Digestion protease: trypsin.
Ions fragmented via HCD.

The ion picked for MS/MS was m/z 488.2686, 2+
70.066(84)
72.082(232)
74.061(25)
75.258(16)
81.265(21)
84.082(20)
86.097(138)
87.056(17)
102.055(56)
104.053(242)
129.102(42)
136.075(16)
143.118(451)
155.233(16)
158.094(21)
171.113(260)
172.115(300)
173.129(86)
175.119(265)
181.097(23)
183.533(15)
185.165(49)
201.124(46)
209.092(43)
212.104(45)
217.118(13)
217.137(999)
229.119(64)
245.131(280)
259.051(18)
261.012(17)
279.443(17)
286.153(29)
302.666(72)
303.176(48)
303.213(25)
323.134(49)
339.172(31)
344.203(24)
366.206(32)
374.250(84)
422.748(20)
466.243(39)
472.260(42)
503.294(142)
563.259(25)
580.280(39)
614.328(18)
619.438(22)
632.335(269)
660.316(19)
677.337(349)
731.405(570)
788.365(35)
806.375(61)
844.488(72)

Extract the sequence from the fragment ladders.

The precursor appears at m/z 488.2686 with charge 2+; its neutral mass is 974.523 Da.

y series, read from the C-terminus, beginning at water plus a proton (19.018):
y1 175.119: +156.101 = R
y2 303.213: +128.094 = K
y3 374.250: +71.037 = A
y4 503.294: +129.044 = E
y5 632.335: +129.041 = E
y6 731.405: +99.070 = V
y7 844.488: +113.083 = L/I
How far from the last y ion to MH+? 131.04 = M

The b series goes from the N-terminus, and its starting value is a proton (1.007):
b2 245.131: +244.124 = a gap (could be F + P, or L/I + M, in either order)
b3 344.203: +99.072 = V

The peptide comes out as MIVEEAKR, calculated mass 974.522 Da. These steps cannot tell L from I.

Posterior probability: 99%
Assigned peaks:
175.119,y1
303.213,y2
374.250,y3
503.294,y4
632.335,y5
731.405,y6
366.206,y6++
844.488,y7
422.748,y7++
245.131,b2
344.203,b3
158.094,y1-NH3
614.328,y5-H2O
217.137,a2
201.124,internal-VE-CO
229.119,internal-VE
72.082,imm V
84.082,imm K-NH3
86.097,imm L/I
102.055,imm E
104.053,imm M
Further peaks fit a co-eluting peptide: AVEPNYQR, 2+, precursor 488.75. Ions: b2 171.113, y2 303.176, y3 466.243, y4 580.280, y5 677.337, y6 806.375